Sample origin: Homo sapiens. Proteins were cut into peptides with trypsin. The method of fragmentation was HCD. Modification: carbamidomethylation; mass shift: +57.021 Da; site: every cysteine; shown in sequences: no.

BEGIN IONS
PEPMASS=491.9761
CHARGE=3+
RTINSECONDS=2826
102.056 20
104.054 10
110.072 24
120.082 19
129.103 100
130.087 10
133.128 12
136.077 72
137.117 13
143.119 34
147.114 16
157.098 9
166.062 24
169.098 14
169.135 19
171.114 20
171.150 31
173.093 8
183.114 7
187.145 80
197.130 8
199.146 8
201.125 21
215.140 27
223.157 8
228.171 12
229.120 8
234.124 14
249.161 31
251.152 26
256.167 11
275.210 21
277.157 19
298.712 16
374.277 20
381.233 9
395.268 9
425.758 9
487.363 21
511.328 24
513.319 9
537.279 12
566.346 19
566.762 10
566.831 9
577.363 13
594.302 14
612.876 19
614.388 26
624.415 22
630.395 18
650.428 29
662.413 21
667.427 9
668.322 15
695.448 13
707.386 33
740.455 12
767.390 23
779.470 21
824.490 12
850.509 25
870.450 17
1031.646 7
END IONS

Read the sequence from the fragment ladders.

The 3+ precursor ion, m/z 491.9761, has neutral mass 1472.906 Da.

Series: y; read from: C-terminus; start: water plus a proton (19.018):
y1 147.114: +128.096 = K
y2 275.210: +128.096 = K
y3 374.277: +99.067 = V
y4 487.363: +113.086 = L/I
y5 650.428: +163.065 = Y
y6 779.470: +129.042 = E
y7 850.509: +71.039 = A
Difference between MH+ and the last y ion: 623.40 = an unresolved gap

b series, read from the N-terminus, starting from a proton (1.007):
b2 215.140: +214.133 = a gap (could be L/I + T, in either order)
b? 511.328: +296.188 = an unresolved gap
b? 624.415: +113.087 = L/I
b? 695.448: +71.033 = A
b? 824.490: +129.042 = E

The steps fix [214.133 Da][296.188 Da]LAEYLVKK, where a mass stands for residues that they leave open. Read L as L or I.

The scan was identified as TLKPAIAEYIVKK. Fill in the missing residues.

- TL: calculated 214.132, observed 214.133
- KPA: calculated 296.185, observed 296.188
Total: 1472.897 Da calculated, 1472.906 Da from the precursor.

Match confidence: confident, 99%
Peak assignments: {"147.114": "y1 +K", "275.210": "y2 +K", "374.277": "y3 +V", "487.363": "y4 +I", "650.428": "y5 +Y", "779.470": "y6 +E", "850.509": "y7 +A", "425.758": "y7 2+", "566.346": "y10 2+ +PAI", "630.395": "y11 2+ +K", "215.140": "b2 +TL", "511.328": "b5 +KPA", "256.167": "b5 2+", "624.415": "b6 +I", "695.448": "b7 +A", "824.490": "b8 +E", "129.103": "y1-H2O", "130.087": "y1-NH3", "381.233": "y6-H2O 2+", "197.130": "b2-H2O", "187.145": "a2", "102.056": "Imm-E", "136.077": "Imm-Y"}